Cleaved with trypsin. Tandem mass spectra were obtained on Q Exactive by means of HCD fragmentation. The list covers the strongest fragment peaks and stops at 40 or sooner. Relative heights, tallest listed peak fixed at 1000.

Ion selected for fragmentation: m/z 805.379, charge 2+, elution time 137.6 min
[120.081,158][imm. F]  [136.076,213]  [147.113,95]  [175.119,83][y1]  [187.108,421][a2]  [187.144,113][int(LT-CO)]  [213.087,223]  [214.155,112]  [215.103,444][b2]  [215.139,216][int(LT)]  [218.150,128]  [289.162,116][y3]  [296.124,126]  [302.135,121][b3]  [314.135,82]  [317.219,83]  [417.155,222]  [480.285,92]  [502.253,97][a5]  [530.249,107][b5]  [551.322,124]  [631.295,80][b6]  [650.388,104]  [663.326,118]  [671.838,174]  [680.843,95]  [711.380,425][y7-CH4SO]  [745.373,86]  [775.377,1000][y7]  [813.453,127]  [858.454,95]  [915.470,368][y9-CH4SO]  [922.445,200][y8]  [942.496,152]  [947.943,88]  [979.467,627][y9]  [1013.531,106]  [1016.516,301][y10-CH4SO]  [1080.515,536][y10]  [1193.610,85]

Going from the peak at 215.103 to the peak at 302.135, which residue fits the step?
Observed difference: 87.032. Matching residue: serine (S). Residue mass: 87.032.

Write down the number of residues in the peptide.
15 amino acid residues.

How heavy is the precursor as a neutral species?
From (m/z − 1.00728) × 2 we get 1608.743 Da.

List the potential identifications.
DVSDLTGFPEM(ox)LGGR
Match confidence: confident

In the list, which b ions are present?
b2, b3, b5 and b6.